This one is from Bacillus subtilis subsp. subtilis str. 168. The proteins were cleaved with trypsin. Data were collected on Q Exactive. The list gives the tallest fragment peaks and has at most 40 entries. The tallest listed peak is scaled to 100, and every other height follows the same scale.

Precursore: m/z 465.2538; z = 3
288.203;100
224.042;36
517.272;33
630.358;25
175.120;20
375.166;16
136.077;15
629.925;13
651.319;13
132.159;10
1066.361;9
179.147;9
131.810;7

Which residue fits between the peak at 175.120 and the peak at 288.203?
Difference 113.083, in line with leucine or isoleucine (L/I) (residue mass 113.084).

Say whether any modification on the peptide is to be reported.
Nope.

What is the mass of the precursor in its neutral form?
The expression (m/z − 1.00728) × 3 evaluates to 1392.740 Da.

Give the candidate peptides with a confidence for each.
YPYNLLINDLR, very strong, 99%

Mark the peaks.
m/z 136.077: immonium Y
m/z 175.120: y_1
m/z 288.203: y_2
m/z 375.166: internal PYN
m/z 517.272: y_4
m/z 630.358: y_5
m/z 651.319: b_5

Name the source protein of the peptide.
Surfactin synthase subunit 1 (srfAA, P27206), residues 328 to 338.